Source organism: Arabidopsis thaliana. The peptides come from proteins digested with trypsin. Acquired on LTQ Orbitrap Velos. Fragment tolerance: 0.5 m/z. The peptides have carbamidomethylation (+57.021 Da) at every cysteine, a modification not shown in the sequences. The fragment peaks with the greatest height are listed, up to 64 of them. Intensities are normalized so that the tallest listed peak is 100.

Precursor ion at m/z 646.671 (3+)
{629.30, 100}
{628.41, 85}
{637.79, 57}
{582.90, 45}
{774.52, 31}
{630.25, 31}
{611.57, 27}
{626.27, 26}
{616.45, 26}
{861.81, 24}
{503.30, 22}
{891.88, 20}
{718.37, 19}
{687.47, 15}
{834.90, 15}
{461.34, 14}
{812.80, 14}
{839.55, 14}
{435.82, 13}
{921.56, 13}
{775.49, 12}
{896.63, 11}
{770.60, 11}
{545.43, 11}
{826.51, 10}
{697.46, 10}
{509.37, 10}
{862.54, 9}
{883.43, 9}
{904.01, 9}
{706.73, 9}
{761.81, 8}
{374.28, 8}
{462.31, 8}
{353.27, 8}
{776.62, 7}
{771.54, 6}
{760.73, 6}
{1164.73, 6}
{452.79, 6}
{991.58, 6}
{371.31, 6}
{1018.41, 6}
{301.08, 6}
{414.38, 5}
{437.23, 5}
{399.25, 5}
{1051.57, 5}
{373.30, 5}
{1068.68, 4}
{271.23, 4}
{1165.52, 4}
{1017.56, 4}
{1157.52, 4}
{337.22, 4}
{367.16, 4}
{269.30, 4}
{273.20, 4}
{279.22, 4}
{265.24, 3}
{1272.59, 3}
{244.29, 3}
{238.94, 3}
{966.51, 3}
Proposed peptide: GVIEEADRFFSALELNK
Match probability: 99%
Mods: none
Elemental formula: C87H136N22O28
Theoretical neutral mass: 1936.9894 Da
Bonds covered: 12 of 16
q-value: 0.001
Measured neutral mass: 1936.991 Da
Order taken from the database: G1-V2, E5-R8
Assignments:
{629.30, 100} unknown
{628.41, 85} unknown
{637.79, 57} unknown
{582.90, 45} b10++
{774.52, 31} y7+
{630.25, 31} unknown
{611.57, 27} unknown
{626.27, 26} b11++
{616.45, 26} y5+
{861.81, 24} unknown
{503.30, 22} y4+
{891.88, 20} y15++
{718.37, 19} b13++
{687.47, 15} y6+
{834.90, 15} y14++
{461.34, 14} y8++
{812.80, 14} unknown
{839.55, 14} b15++
{435.82, 13} b8++
{921.56, 13} y8+
{775.49, 12} y7+ 13C
{896.63, 11} b16++
{770.60, 11} y13++
{545.43, 11} unknown
{826.51, 10} unknown
{697.46, 10} unknown
{509.37, 10} b9++
{862.54, 9} unknown
{883.43, 9} unknown
{904.01, 9} unknown
{706.73, 9} unknown
{761.81, 8} unknown
{374.28, 8} y3+
{462.31, 8} unknown
{353.27, 8} unknown
{776.62, 7} unknown
{771.54, 6} unknown
{760.73, 6} unknown
{1164.73, 6} b10+
{452.79, 6} unknown
{991.58, 6} unknown
{371.31, 6} a4+
{1018.41, 6} unknown
{301.08, 6} unknown
{414.38, 5} unknown
{437.23, 5} unknown
{399.25, 5} b4+
{1051.57, 5} y9-NH3+
{373.30, 5} unknown
{1068.68, 4} y9+
{271.23, 4} unknown
{1165.52, 4} unknown
{1017.56, 4} b9+
{1157.52, 4} unknown
{337.22, 4} unknown
{367.16, 4} unknown
{269.30, 4} unknown
{273.20, 4} unknown
{279.22, 4} unknown
{265.24, 3} unknown
{1272.59, 3} unknown
{244.29, 3} unknown
{238.94, 3} unknown
{966.51, 3} unknown